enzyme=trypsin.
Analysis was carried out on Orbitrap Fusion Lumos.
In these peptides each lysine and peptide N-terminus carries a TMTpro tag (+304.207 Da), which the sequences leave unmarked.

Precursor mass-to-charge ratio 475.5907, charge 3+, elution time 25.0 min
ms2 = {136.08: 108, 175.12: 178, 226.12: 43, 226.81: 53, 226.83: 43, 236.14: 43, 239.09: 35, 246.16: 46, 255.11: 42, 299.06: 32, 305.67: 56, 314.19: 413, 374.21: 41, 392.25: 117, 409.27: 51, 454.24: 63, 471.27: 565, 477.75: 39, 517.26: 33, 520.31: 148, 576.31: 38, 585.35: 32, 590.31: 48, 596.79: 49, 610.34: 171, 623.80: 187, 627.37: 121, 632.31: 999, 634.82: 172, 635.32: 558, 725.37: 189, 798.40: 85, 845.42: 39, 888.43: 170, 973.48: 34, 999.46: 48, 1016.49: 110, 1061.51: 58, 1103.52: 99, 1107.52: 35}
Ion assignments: 175.12 [y1+], 246.16 [y2+], 374.21 [y3+], 471.27 [y4+], 236.14 [y4++], 627.37 [y5+], 314.19 [y5++], 517.26 [y8++], 392.25 [b1+], 520.31 [b2+], 798.40 [b4+], 477.75 [b5++], 590.31 [b7++], 454.24 [y4-NH3+], 610.34 [y5-NH3+], 305.67 [y5-NH3++], 725.37 [y6-NH3+], 888.43 [y7-NH3+], 1016.49 [y8-NH3+], 226.12 [PQ internal], 136.08 [immonium Y]
Top candidate: SQYDRPQAR (confidence 0.99)
PTMs: only the fixed ones
Molecular formula: C54[13C]7H98N18[15N]2O19
Theoretical neutral mass: 1423.7493 Da
Error: +0.7 ppm